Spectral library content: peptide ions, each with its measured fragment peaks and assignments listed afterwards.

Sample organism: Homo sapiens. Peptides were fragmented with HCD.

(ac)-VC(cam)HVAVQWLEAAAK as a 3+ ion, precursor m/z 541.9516
899.47;17 y8-NH3
836.41;15 b7
818.40;13 b7-H2O
788.43;73 y7
720.32;12
719.33;11
708.35;16 b6
690.34;25 b6-H2O
680.36;11 a6
636.29;18
611.28;8
609.28;23 b5
607.31;12
602.35;89 y6
591.27;51 b5-H2O
571.29;8
538.25;14 b4
520.24;12 b4-H2O
508.24;50
493.22;9
492.20;14
489.27;94 y5
480.24;13
471.26;36 y5-H2O
456.25;8
449.75;7 y8-H2O++
437.20;12
409.17;48
386.21;8 y7-NH3++
385.21;14 int LEAA
363.19;8
360.23;72 y4
343.16;10 int EAAA
340.68;12
338.13;44
325.15;9
314.17;24 int LEA
310.13;19
289.19;34 y3
277.08;10
272.18;14
272.13;16 int EAA
255.15;14
254.11;12 int EAA-H2O
243.14;19 int LE
239.06;35
226.12;10
218.15;40 y2
215.14;10 int LE-CO
211.07;12
201.12;13 y2-NH3
200.14;15 y2-H2O
187.09;10
175.12;8
173.13;58
170.06;12
159.09;100 W immonium
147.11;27 y1
132.08;22
130.09;19 y1-NH3
130.07;26
129.10;43 y1-H2O
120.08;10
110.07;17 H immonium
P(correct): 99%

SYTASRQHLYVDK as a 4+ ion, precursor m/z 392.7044
681.34;12
659.35;7 y11++
637.35;3
608.83;12 y10++
573.30;9 y9++
560.27;17
533.69;13
524.27;13 y4
520.27;14
515.74;3
479.25;8
475.29;3
468.25;16
465.25;3
463.22;5
461.24;3
451.23;8
440.24;16 y11+++ isotope
439.90;13 y11+++
397.72;12
385.70;6
383.72;7
378.17;6 int YVD
366.52;3
361.21;9 y3
341.18;13
332.17;3
329.16;10
327.18;7
310.17;5 y5-H2O++
305.16;7
298.12;3
296.18;6
280.64;15
277.16;7 int LY
273.67;13
270.12;11
262.14;23 y2
251.15;6 int HL
251.10;3 b2
249.16;3 int LY-CO
235.14;7
226.12;6
223.11;85 a2
201.12;6
192.10;6
178.09;17
173.13;6
160.08;8
147.11;54 y1
147.04;5
145.10;16
138.07;3
136.08;100 Y immonium
134.05;7
130.09;50 y1-NH3
130.07;16
129.10;69 y1-H2O
120.08;28
119.05;12
110.07;60 H immonium
107.05;8
102.06;16
101.07;6 Q immonium
P(correct): 99%

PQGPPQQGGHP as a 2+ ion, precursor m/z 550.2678
1002.48;4 y10
985.45;23 y10-NH3
984.46;11 b10
954.46;6
898.44;3
874.42;100 y9
870.39;8
847.41;12 b9
830.38;9 b9-NH3
817.40;42 y8
800.39;3
777.36;14
759.35;73
742.33;9
741.34;10
731.88;19
731.36;19
720.34;40 y7
702.33;24
674.33;4
623.29;9 y6
606.26;7 y6-NH3
605.28;15 int PQQGGH
590.79;4
577.29;7
565.27;7 int PPQQGG
541.75;7 prec-NH3++
532.75;7
508.25;7 int PPQQG
506.73;7
501.74;10 y10++
495.23;10 y5
492.74;25 b10++
484.22;7 b10-NH3++
478.74;22
478.21;7 y5-NH3
470.23;6
451.23;3 int PPQQ
435.20;9
409.20;29 y8++
380.19;10 b4
367.17;18 y4
323.17;4 int PPQ
311.14;3
283.18;8
283.14;39 b3
266.11;9 b3-NH3
253.13;9 y2
252.11;6 int GGH
235.12;8 y2-H2O
226.12;89 b2
209.36;21
209.09;4 b2-NH3
198.12;40 a2
186.12;4
186.09;7 int QG
185.09;5
157.10;26
155.08;10 int GP
129.10;18
127.09;10 int GP-CO
116.07;25 y1
115.09;51
110.07;45 H immonium
P(correct): 99%

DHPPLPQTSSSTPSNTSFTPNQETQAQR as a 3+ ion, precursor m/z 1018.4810
1937.74;4
1879.13;4
1748.72;4
1706.49;4
1483.89;4
1406.67;8 y12
1395.04;4
1335.62;4
1319.63;12 y11
1308.39;4
1248.59;32 b12
1230.58;16 b12-H2O
1218.49;3
1207.83;3
1174.70;4
1172.57;32 y10
1129.52;5 b11-H2O
1071.52;100 y9
1060.51;5 b10
1054.50;7 y9-NH3
1008.30;4
996.51;4
978.48;4
974.47;8 y8
973.47;5 b9
885.07;4
884.82;4
860.43;8 y7
819.35;4
785.40;5 b7
758.01;4
735.34;8
732.37;13 y6
700.30;4
650.32;3
622.32;4
603.32;10 y5
560.28;23 b5
535.29;4
502.27;5 y4
448.17;3
447.33;4
400.18;8 int TPSN
376.14;4
374.21;11 y3
318.15;4
308.20;5 int PPL
303.18;9 y2
299.14;9 int PSN
281.13;6 int PSN-H2O
253.09;14 b2
224.92;3
212.10;6 int PN
206.99;4
194.60;3
182.55;3
175.12;9 y1
166.83;5
129.10;7
120.08;4 F immonium
116.80;3
109.91;3
109.86;3
100.27;4
P(correct): 99%